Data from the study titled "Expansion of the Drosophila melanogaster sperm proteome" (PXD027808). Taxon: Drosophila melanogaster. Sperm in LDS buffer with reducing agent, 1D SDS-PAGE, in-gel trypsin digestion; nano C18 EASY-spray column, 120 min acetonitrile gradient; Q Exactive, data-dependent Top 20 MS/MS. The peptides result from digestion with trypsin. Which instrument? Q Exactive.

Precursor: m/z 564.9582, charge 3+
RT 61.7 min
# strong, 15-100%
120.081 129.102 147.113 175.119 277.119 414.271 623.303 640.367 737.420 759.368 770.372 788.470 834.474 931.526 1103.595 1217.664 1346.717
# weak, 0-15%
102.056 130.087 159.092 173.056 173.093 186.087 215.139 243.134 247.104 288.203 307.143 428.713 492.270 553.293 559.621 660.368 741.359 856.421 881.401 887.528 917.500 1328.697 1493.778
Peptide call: EAFELWEKDELKR (0.90)
PTMs: none
Theoretical neutral mass: 1691.8519 Da
Mass error: +0.5 ppm
Backbone bonds with an ion: 5 of 12
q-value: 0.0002
Measured neutral mass: 1691.853 Da
Ions assigned: 102.056 a1 | 120.081 immonium F | 159.092 immonium W | 173.093 a2 | 175.119 y1 | 660.368 y5 | 788.470 y6 | 917.500 y7 | 1103.595 y8 | 1328.697 y10-NH3
Likely also present: KLWDTDPPPPEPLGK, 3+, precursor 563.97. Ions: 147.113 y1 | 414.271 y4 | 640.367 y6 | 737.420 y7 | 759.368 b6 | 834.474 y8 | 856.421 b7 | 931.526 y9